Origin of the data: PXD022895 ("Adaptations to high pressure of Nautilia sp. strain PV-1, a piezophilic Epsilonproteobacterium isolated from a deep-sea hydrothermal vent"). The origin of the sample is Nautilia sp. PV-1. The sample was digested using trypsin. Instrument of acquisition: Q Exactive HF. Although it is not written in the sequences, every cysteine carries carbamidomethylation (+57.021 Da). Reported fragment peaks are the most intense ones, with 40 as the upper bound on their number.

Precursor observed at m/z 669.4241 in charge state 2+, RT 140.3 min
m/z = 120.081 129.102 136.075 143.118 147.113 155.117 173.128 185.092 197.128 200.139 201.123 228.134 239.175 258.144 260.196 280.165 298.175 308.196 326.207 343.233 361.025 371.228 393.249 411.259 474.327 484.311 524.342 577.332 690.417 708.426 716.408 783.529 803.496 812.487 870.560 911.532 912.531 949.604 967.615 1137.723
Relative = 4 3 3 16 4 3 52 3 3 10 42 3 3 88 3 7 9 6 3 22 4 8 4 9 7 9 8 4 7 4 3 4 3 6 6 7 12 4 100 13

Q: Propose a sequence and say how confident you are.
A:
1. TVGIPSIPVTLLK (0.99)

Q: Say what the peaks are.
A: 147.113 is y1, 260.196 is y2, 474.327 is y4, 783.529 is y7, 870.560 is y8, 967.615 is y9, 484.311 is y9++, 1137.723 is y11, 201.123 is b2, 258.144 is b3, 371.228 is b4, 129.102 is y1-H2O, 949.604 is y9-H2O, 173.128 is a2, 343.233 is a4, 185.092 is int. PS, 197.128 is int. PV, 280.165 is int. IPS-H2O, 298.175 is int. IPS, 411.259 is int. IPSI, 524.342 is int. PVTLL

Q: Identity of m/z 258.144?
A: The peak at m/z 258.144 is the ion b3, which here means the first 3 residues (TVG), charge 1+.